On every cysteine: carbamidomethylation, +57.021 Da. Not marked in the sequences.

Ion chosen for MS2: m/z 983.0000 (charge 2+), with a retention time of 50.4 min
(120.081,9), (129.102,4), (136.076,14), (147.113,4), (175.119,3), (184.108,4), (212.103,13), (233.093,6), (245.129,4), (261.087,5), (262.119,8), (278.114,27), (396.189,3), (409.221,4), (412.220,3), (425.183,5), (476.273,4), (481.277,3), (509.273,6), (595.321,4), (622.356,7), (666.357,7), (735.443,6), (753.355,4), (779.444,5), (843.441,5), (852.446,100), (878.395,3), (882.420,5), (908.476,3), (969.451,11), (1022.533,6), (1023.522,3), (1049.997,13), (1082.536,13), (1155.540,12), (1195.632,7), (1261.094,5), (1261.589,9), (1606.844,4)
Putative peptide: FNPPSNLIISGSFDETVK (probable)
Modifications: none
Molecular formula: C89H137N21O29
Precursor error: -1.9 ppm
Protein's organism: Homo sapiens
Measured neutral mass: 1963.985 Da
Residues whose order the peaks leave open: F1-N2, P4-I8, G11-D14, E15-V17
Identified fragments: [(147.113, "y1"), (476.273, "y4"), (882.420, "y8"), (969.451, "y9"), (1082.536, "y10"), (1606.844, "y15"), (852.446, "y16++"), (262.119, "b2"), (129.102, "y1-H2O"), (843.441, "y16-H2O++"), (753.355, "b7-NH3"), (184.108, "NP-CO internal"), (212.103, "NP internal"), (396.189, "NPPS internal"), (412.220, "PSNL internal"), (509.273, "PPSNL internal"), (622.356, "PPSNLI internal"), (120.081, "immonium F")]

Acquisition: Sample species: Homo sapiens. The method of fragmentation was HCD.